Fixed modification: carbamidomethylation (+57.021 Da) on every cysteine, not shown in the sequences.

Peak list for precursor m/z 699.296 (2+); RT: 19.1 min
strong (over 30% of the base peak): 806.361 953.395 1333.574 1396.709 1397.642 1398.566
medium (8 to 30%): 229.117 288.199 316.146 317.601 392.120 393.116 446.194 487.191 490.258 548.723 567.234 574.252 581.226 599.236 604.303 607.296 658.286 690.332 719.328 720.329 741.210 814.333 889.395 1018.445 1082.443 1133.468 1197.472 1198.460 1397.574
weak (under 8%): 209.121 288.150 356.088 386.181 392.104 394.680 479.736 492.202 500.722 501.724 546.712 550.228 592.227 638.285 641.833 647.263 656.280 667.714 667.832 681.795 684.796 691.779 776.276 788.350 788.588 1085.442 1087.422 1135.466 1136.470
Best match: SIDEM(+15.99)SDNSDLR
Confidence: high
Modifications: oxidation on M5; Elemental formula: C53H88N16O26S; Calculated mass: 1396.5776 Da; Share of listed intensity explained: 49%; Bonds covered: 8 of 11; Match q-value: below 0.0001; Residues the ladder does not order: S1-I2, S9-D10, L11-R12
Assigned peaks:
a3 288.150
y2 288.199
b3 316.146
y7-18^2+ 394.680
y4 490.258
y10-64^2+ 567.234
b5 592.227
y10^2+ 599.236
y5 604.303
y11-17^2+ 647.263
y6 719.328
b7-18 776.276
y7-18 788.350
y7 806.361
y8-64 889.395
y8 953.395
y9-64 1018.445
y9 1082.443
y10-64 1133.468
y10 1197.472
parent 1397.574
parent M+1 1398.566

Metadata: For digestion, trypsin was used. MS/MS acquired on timsTOF Pro.